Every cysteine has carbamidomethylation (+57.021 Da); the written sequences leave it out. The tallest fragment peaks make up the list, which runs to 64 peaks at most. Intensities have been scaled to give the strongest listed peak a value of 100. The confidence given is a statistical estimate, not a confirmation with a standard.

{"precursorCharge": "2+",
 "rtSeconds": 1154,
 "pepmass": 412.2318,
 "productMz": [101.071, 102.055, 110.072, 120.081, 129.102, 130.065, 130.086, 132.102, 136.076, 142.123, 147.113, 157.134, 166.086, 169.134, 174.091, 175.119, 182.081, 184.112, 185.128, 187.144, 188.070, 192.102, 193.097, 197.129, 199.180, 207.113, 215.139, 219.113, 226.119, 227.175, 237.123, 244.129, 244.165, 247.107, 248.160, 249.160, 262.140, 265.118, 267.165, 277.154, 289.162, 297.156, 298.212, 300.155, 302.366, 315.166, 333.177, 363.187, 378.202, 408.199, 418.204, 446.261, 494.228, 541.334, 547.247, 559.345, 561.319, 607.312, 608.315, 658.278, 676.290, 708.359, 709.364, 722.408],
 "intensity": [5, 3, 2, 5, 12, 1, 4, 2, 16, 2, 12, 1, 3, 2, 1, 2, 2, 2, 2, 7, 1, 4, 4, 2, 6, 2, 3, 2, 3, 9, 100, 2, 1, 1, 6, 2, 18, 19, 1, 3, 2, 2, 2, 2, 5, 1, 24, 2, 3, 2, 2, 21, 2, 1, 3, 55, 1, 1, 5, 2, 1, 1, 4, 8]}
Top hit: TYLLADK (very strong)
Formula: C38H62N8O12
Calculated mass: 822.4487 Da
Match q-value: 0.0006
Precursor neutral mass: 822.449 Da
Order not shown by the fragments: none
Peak identities:
| m/z | ion |
|---|---|
| 237.123 | a(2) |
| 559.345 | y(5) |
| 333.177 | y(3) |
| 446.261 | y(4) |
| 265.118 | b(2) |
| 262.140 | y(2) |
| 136.076 | immonium Y |
| 147.113 | y(1) |
| 129.102 | y(1)-H2O |
| 227.175 | int. LL |
| 722.408 | y(6) |
| 199.180 | int. LL-CO |
| 130.086 | y(1)-NH3 |
| 277.154 | int. YL |
| 378.202 | b(3) |
| 300.155 | int. LAD |
| 244.129 | y(2)-H2O |
| 249.160 | int. YL-CO |
| 298.212 | int. LLA |
| 185.128 | int. LA |
| 247.107 | b(2)-H2O |
| 157.134 | int. LA-CO |
| 315.166 | y(3)-H2O |
| 541.334 | y(5)-H2O |

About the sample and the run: The sample was prepared from Legionella pneumophila. Digestion of the proteins employed trypsin. Run on Q Exactive, fragmented with HCD.